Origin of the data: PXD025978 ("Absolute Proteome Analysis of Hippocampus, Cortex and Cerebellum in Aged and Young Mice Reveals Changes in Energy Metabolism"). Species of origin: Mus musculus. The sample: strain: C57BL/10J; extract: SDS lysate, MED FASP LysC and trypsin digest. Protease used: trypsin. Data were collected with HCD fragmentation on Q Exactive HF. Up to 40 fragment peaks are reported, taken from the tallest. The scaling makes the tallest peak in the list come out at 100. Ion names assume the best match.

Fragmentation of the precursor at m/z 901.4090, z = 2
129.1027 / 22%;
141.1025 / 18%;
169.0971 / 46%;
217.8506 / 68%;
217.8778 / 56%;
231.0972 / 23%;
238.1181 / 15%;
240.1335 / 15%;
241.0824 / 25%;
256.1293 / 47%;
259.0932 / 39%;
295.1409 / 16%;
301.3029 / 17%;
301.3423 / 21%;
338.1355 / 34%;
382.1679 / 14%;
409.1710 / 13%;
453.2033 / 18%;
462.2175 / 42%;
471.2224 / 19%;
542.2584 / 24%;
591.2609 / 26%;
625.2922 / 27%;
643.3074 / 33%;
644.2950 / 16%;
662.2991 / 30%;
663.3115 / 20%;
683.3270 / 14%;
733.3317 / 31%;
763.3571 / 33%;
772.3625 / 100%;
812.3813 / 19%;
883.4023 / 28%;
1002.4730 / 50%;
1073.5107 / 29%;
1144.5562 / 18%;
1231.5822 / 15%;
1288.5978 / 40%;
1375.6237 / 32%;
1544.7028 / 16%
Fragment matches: y_4+ = 462.2175, y_5+ +E = 591.2609, y_6+ +A = 662.2991, y_7+ +A = 733.3317, y_10+ +TPA = 1002.4730, y_11+ +A = 1073.5107, y_12+ +A = 1144.5562, y_13+ +S = 1231.5822, y_14+ +G = 1288.5978, y_15+ +S = 1375.6237, y_17++ +PA = 772.3625, b_2+ +EE = 259.0932, y_6-H2O+ = 644.2950, y_9-H2O+ = 883.4023, y_17-H2O++ = 763.3571, b_2-H2O+ = 241.0824, b_3-H2O+ = 338.1355, b_4-H2O+ = 409.1710, a_2+ = 231.0972, int(PA-CO) = 141.1025, int(PA) = 169.0971, int(PAS-H2O) = 238.1181, int(PAA) = 240.1335, int(PAS) = 256.1293, int(PASGSA) = 471.2224
Candidates, best first: {"EEPASGSAATPAAAEKDEA": "99%"}
Modifications: none
Chemical formula: C73H116N20O33
Bonds covered: 11 of 18
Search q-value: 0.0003
Source protein: Myristoylated alanine-rich C-kinase substrate (Marcks, P26645)
Position in protein: 70-88
Organism: Mus musculus
Peptide ends: one end was not made by the enzyme
Order taken from the database: P3-A4, T10-A12, K16-A19